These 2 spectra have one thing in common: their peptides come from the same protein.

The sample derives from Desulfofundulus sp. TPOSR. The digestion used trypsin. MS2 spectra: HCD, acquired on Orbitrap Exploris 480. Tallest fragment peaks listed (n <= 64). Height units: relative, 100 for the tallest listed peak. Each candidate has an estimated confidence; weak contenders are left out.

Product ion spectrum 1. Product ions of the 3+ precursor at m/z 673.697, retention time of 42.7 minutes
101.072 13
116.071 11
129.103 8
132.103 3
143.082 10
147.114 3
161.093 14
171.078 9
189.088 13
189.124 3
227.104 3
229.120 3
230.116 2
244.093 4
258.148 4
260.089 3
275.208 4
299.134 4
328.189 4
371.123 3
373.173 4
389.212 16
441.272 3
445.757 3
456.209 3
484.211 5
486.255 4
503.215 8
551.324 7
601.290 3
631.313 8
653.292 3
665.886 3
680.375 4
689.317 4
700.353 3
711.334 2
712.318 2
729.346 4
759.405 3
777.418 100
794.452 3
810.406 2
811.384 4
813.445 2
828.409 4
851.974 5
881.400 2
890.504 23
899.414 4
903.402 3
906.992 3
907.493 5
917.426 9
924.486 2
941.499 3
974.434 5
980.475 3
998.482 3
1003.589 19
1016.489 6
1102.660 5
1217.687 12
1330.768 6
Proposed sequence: STQDSGLLDVLIPEFEKK
Conf.: 99%
Alternatives: -
What each peak is: [(147.11, "y1"), (275.21, "y2"), (551.32, "y4"), (680.38, "y5"), (777.42, "y6"), (389.21, "y6(2+)"), (890.50, "y7"), (445.76, "y7(2+)"), (1003.59, "y8"), (1102.66, "y9"), (1217.69, "y10"), (1330.77, "y11"), (665.89, "y11(2+)"), (794.45, "y14(2+)"), (851.97, "y15(2+)"), (189.09, "b2"), (689.32, "b7"), (917.43, "b9"), (1016.49, "b10"), (129.10, "y1-H2O"), (759.41, "y6-H2O"), (906.99, "y16-H2O(2+)"), (907.49, "y16-NH3(2+)"), (171.08, "b2-H2O"), (299.13, "b3-H2O"), (899.41, "b9-H2O"), (998.48, "b10-H2O"), (161.09, "a2"), (227.10, "int. PE"), (229.12, "int. LD"), (230.12, "int. TQ"), (244.09, "int. QD"), (258.15, "int. EK"), (260.09, "int. DSG"), (328.19, "int. LDV"), (373.17, "int. DSGL"), (441.27, "int. LLDV"), (503.22, "int. PEFE"), (631.31, "int. PEFEK"), (101.07, "immonium Q")]

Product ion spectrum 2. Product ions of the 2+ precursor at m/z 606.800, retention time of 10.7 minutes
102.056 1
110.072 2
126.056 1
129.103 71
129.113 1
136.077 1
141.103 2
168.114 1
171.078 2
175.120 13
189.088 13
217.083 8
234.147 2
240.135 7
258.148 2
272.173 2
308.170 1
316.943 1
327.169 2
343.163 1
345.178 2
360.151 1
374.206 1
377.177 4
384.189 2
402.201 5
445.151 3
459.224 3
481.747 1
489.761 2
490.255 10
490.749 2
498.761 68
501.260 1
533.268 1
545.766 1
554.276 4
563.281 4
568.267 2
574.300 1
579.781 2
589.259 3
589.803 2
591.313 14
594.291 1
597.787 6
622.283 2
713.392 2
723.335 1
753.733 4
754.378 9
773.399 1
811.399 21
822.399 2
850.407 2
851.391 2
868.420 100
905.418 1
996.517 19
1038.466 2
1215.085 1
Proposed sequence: SEKGGYTLSDR
Conf.: 99%
Alternatives: -
What each peak is: [(175.12, "y1"), (377.18, "y3"), (591.31, "y5"), (754.38, "y6"), (811.40, "y7"), (868.42, "y8"), (996.52, "y9"), (498.76, "y9(2+)"), (563.28, "y10(2+)"), (217.08, "b2"), (345.18, "b3"), (402.20, "b4"), (459.22, "b5"), (622.28, "b6"), (723.34, "b7"), (360.15, "y3-NH3"), (850.41, "y8-H2O"), (851.39, "y8-NH3"), (489.76, "y9-H2O(2+)"), (554.28, "y10-H2O(2+)"), (327.17, "b3-H2O"), (384.19, "b4-H2O"), (189.09, "a2"), (374.21, "a4"), (594.29, "a6"), (240.14, "int. EK-H2O"), (258.15, "int. EK"), (102.06, "immonium E"), (129.11, "immonium R"), (136.08, "immonium Y")]

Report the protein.
Tungstate transport system substrate-binding protein (SAMN02745219_01144, A0A1M6E8P0, Desulfofundulus thermosubterraneus).

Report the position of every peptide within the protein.
STQDSGLLDVLIPEFEKK (53-70), SEKGGYTLSDR (201-211).

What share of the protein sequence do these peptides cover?
10% (29 of 299 residues).